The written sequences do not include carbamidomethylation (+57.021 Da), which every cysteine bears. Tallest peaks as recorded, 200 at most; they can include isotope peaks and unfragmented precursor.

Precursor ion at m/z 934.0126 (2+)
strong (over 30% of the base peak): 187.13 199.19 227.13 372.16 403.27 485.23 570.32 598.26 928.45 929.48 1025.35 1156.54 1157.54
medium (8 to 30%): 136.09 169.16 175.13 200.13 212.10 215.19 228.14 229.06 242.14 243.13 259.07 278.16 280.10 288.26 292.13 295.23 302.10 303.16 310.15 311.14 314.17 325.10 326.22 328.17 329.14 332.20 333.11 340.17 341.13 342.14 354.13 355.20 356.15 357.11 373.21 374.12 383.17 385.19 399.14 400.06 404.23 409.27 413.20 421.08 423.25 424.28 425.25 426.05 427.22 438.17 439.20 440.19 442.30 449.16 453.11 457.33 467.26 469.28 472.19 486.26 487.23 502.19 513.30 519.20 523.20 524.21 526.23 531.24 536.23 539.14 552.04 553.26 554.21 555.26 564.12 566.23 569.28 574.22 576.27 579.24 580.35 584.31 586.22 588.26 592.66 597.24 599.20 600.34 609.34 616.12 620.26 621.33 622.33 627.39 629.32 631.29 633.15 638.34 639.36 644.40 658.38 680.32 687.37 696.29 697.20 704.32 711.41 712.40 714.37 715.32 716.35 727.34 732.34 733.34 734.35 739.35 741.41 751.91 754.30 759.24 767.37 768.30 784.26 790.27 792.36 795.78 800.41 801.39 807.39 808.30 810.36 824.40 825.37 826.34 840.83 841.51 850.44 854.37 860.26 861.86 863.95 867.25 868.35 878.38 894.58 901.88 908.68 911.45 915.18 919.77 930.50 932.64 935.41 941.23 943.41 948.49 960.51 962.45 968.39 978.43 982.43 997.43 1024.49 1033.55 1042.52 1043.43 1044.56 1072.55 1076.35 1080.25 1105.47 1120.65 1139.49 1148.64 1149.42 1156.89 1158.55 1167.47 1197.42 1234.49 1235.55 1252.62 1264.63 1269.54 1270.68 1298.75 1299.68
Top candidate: LLEELINNPVTEVAGQK
ID confidence: near certain, 99%
Modified residues: none
Chemical formula: C82H139N21O28
Calculated monoisotopic mass: 1866.0098 Da
Error: +0.4 ppm
Matched intensity: 26%
Backbone bonds with an ion: 12 of 16
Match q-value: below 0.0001
From protein: phosphoglucomutase (alpha-D-glucose-1,6-bisphosphate-dependent) (Tery_0970, Q117H1)
Stretches of unproven order: P9-V10, G15-K17
Peaks accounted for: 332.20 y3; 403.27 y4; 502.19 y5; 631.29 y6; 732.34 y7; 928.45 y9; 1042.52 y10; 1156.54 y11; 1269.54 y12; 227.13 b2; 356.15 b3; 485.23 b4; 598.26 b5; 711.41 b6; 825.37 b7; 314.17 y3-H2O; 385.19 y4-H2O; 807.39 b7-H2O; 199.19 a2; 328.17 a3; 570.32 a5; 404.23 y4 13C; 599.20 b5 13C; 733.34 y7 13C; 826.34 b7 13C; 929.48 y9 13C; 1043.43 y10 13C; 1270.68 y12 13C

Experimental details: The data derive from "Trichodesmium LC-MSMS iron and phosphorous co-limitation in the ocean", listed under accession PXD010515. Taxonomy: Trichodesmium erythraeum IMS101. Sample details: strain: IMS101. Peptides were produced with trypsin as the protease. Measurements were performed with Orbitrap Fusion as the instrument. Fragment masses are of low resolution, good to about 0.5 m/z.